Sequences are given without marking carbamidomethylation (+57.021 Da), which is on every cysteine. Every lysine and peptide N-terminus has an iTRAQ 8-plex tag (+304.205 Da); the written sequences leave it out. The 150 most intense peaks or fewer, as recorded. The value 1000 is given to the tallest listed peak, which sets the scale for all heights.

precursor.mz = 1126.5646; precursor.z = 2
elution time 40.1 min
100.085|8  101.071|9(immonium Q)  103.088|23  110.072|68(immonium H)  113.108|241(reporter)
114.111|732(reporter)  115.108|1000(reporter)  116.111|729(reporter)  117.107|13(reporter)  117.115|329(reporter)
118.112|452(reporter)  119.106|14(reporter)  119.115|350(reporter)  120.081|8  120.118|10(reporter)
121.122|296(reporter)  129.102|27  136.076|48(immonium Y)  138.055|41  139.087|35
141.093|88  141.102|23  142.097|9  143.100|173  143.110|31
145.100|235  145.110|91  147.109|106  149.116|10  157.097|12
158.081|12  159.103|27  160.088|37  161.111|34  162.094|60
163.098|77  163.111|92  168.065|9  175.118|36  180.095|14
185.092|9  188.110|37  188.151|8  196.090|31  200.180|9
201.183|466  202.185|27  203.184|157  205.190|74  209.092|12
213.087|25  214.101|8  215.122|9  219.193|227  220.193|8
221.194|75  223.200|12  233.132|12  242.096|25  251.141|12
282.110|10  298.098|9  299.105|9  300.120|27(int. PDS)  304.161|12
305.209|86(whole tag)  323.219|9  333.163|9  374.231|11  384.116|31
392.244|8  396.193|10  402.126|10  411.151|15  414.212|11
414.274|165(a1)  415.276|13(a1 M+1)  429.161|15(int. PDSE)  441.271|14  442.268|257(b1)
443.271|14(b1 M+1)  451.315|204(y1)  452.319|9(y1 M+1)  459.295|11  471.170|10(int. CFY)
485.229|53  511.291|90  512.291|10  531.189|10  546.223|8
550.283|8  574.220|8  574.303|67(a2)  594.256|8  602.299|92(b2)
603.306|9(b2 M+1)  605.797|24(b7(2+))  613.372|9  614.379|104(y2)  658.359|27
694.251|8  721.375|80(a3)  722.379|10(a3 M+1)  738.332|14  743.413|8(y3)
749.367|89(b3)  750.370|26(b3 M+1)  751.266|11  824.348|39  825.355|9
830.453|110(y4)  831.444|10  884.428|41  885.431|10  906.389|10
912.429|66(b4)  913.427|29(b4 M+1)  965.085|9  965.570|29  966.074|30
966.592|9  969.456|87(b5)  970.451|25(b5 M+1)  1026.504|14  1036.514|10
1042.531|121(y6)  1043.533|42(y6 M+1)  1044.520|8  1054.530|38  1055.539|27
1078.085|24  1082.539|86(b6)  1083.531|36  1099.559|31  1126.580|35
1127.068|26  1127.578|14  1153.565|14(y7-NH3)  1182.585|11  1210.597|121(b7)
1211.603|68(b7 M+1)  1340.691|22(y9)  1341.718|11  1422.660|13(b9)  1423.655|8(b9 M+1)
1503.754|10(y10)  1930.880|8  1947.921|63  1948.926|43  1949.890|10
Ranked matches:
1. HCFYGLQPDSEYK (confident)
Monoisotopic mass: 2251.1193 Da
Explained intensity: 64%
Bond coverage: 11 of 12
Protein's organism: Homo sapiens
Neutral mass: 2251.115 Da
Order taken from the database: P8-D9

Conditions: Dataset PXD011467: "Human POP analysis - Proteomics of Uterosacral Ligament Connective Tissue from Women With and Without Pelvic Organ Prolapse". Biological source: Homo sapiens. Sample details: material: uterosacral ligament connective tissue. The sample was digested using trypsin. Mass spectrometer used: Q Exactive.